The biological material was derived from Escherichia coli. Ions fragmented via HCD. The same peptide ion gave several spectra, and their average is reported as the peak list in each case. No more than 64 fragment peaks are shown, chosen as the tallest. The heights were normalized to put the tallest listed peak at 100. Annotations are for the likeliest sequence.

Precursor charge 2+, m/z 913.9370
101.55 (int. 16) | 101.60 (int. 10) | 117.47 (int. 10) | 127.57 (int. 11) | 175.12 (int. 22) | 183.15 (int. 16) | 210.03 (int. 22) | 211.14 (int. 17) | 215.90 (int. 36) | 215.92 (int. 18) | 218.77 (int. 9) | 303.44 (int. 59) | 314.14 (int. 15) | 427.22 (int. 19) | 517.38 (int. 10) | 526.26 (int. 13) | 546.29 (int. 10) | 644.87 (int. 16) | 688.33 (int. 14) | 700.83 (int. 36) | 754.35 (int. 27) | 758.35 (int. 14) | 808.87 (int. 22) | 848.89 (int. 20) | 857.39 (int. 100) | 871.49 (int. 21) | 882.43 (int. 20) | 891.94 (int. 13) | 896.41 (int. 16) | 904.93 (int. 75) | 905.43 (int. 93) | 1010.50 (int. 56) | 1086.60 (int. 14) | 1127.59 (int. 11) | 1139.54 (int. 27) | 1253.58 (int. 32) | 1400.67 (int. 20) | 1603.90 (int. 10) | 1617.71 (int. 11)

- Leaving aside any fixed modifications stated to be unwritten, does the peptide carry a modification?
  No, none to report.

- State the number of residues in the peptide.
  Residue count: 16.

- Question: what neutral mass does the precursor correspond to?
  It comes to 1825.859 Da, via (m/z − 1.00728) × 2.

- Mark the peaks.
  175.12 is y1 +R; 526.26 is y4 +TYS; 754.35 is y6 +NN; 882.43 is y7 +K; 1010.50 is y9 +GA; 1139.54 is y10 +E; 1253.58 is y11 +N; 1400.67 is y12 +F; 700.83 is y12^2+; 758.35 is y13^2+ +D; 808.87 is y14^2+ +T; 857.39 is y15^2+ +P; 211.14 is b2 +LP; 427.22 is b4 +TD; 688.33 is b6 +FN; 848.89 is y15-17^2+; 183.15 is a2; 904.93 is precursor-18^2+; 905.43 is precursor-17^2+; 314.14 is internal PTD

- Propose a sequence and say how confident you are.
  LPTDFNEGAKNNTYSR
Certainty: 99%

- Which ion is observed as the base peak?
  The peak at m/z 857.39 is assigned to y15^2+, which represents the last 15 residues (PTDFNEGAKNNTYSR), charge 2+.

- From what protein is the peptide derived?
  Ferrichrome outer membrane transporter/phage receptor (fhuA, P06971), residues 295 to 310.

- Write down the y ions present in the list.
  y1, y4, y6, y7, y9, y10, y11, y12, y13, y14 and y15.